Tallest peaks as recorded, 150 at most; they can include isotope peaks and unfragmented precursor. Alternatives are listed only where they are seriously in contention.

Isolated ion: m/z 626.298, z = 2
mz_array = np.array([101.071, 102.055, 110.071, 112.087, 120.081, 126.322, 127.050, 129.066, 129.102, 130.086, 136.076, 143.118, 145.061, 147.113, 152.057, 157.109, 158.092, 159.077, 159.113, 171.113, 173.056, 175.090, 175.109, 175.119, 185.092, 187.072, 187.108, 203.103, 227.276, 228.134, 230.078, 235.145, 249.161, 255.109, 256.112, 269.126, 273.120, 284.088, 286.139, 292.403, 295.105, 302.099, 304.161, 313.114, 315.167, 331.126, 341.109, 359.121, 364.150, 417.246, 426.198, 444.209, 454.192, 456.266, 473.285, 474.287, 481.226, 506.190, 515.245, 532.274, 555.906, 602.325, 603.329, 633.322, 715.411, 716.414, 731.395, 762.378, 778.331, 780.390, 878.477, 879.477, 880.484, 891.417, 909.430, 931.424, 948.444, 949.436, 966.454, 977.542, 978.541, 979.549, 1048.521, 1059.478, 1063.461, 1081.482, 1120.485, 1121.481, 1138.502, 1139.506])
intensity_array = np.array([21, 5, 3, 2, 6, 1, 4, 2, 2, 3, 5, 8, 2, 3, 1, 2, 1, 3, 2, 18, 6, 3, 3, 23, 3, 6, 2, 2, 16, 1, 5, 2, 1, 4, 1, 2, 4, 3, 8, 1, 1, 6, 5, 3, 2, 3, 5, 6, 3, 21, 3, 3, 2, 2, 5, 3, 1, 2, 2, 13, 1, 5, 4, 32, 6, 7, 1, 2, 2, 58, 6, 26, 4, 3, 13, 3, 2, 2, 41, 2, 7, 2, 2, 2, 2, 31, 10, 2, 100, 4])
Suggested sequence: IGDGEFTDIER
Reliability: 0.99
Molecular formula: C53H82N14O21; Monoisotopic mass: 1250.5779 Da; Intensity explained: 68%; Cleavages seen: 10 of 10; Neutral mass: 1250.581 Da; Specificity: one end was not made by the enzyme; Order taken from the database: none
Fragment matches: 102.055 -> immonium E | 112.087 -> immonium R-NH3 | 120.081 -> immonium F | 143.118 -> a(2) | 145.061 -> int. GD-CO | 157.109 -> y(1)-H2O | 158.092 -> y(1)-NH3 | 159.077 -> int. GE-CO | 171.113 -> b(2) | 173.056 -> int. GD | 175.119 -> y(1) | 187.072 -> int. GE | 230.078 -> int. GDG | 284.088 -> int. DGE-H2O | 286.139 -> b(3) | 302.099 -> int. DGE | 304.161 -> y(2) | 359.121 -> int. GDGE | 364.150 -> int. FTD | 417.246 -> y(3) | 454.192 -> b(5)-H2O | 515.245 -> y(4)-NH3 | 532.274 -> y(4) | 633.322 -> y(5) | 762.378 -> y(6)-H2O | 780.390 -> y(6) | 891.417 -> y(7)-H2O | 909.430 -> y(7) | 966.454 -> y(8) | 1063.461 -> y(9)-H2O | 1081.482 -> y(9) | 1120.485 -> y(10)-H2O | 1121.481 -> y(10)-H2O M+1 | 1138.502 -> y(10) | 1139.506 -> y(10) M+1

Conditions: Digested with trypsin. Ion dissociation was performed by HCD.